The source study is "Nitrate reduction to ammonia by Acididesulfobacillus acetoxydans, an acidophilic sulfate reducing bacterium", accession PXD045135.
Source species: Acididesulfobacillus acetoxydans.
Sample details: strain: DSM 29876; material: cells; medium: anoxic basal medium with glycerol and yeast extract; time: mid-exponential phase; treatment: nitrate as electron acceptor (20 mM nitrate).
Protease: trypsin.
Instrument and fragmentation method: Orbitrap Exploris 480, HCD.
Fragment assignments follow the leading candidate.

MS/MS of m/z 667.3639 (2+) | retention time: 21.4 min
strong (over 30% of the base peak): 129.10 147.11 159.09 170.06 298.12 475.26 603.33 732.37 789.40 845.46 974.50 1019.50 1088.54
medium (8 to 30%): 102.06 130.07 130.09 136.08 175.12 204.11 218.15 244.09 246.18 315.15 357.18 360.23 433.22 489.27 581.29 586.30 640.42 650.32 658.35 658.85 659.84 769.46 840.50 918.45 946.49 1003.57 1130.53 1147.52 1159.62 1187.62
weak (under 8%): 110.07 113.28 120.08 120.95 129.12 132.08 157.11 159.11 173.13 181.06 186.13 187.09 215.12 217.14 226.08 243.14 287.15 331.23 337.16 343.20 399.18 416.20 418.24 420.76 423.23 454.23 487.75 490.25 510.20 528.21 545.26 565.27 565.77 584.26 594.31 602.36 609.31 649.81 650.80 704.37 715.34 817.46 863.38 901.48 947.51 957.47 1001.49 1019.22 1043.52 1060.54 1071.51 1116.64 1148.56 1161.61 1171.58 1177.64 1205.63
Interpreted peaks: [(147.11, "y1 +K"), (246.18, "y2 +V"), (360.23, "y3 +N"), (489.27, "y4 +E"), (602.36, "y5 +I"), (433.22, "b3 +RFE"), (603.33, "b5 +GL"), (732.37, "b6 +E"), (845.46, "b7 +I"), (423.23, "b7 2+"), (974.50, "b8 +E"), (487.75, "b8 2+"), (1088.54, "b9 +N"), (1187.62, "b10 +V"), (594.31, "b10 2+"), (129.10, "y1-H2O"), (130.09, "y1-NH3"), (343.20, "y3-NH3"), (1159.62, "y10-H2O"), (287.15, "b2-NH3"), (416.20, "b3-NH3"), (586.30, "b5-NH3"), (715.34, "b6-NH3"), (957.47, "b8-NH3"), (1071.51, "b9-NH3"), (129.12, "a1"), (817.46, "a7"), (1060.54, "a9"), (658.35, "parent-H2O 2+"), (658.85, "parent-NH3 2+"), (226.08, "int EN-H2O"), (243.14, "int LE"), (244.09, "int EN"), (357.18, "int IEN"), (102.06, "Imm-E"), (120.08, "Imm-F")]
Peptide: RFEGLEIENVK, 99%
Theoretical neutral mass: 1332.7038 Da | Precursor mass error: +7.1 ppm | Backbone bonds with an ion: 7 of 10 | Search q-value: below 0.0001 | Measured neutral mass: 1332.713 Da | Residues the ladder does not order: R1-E3, G4-L5
Looks chimeric with: WQTEWQGGSVR, charge 2, m/z 667.32; its peaks: y1 175.12, b2 315.15, y4 418.24, y5 475.26, y7 789.40, y8 918.45, y9 1019.50